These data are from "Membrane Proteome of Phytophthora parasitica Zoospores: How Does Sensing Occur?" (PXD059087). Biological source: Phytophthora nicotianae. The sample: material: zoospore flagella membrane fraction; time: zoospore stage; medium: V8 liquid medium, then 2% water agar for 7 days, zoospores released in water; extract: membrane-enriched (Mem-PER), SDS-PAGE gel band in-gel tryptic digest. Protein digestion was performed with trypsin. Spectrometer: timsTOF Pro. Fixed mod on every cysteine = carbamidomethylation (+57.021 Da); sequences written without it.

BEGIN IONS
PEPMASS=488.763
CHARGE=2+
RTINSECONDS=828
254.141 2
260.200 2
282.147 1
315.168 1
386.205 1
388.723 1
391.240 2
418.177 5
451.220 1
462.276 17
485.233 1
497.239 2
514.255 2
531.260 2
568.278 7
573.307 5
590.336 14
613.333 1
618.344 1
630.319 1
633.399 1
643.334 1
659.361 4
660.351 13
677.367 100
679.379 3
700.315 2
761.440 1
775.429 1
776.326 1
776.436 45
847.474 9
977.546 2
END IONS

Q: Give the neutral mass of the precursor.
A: Using (m/z − 1.00728) × 2, the mass is 975.511 Da.

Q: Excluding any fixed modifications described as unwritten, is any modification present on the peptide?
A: No, none to report.

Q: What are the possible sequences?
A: EAVSQAMLK (0.99)

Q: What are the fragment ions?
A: 260.200: y2, 391.240: y3, 462.276: y4, 590.336: y5, 677.367: y6, 776.436: y7, 388.723: y7++, 847.474: y8, 573.307: y5-NH3, 659.361: y6-H2O, 282.147: b3-H2O, 497.239: b5-H2O, 568.278: b6-H2O, 315.168: internal-VSQ, 386.205: internal-AVSQ, 418.177: internal-SQAM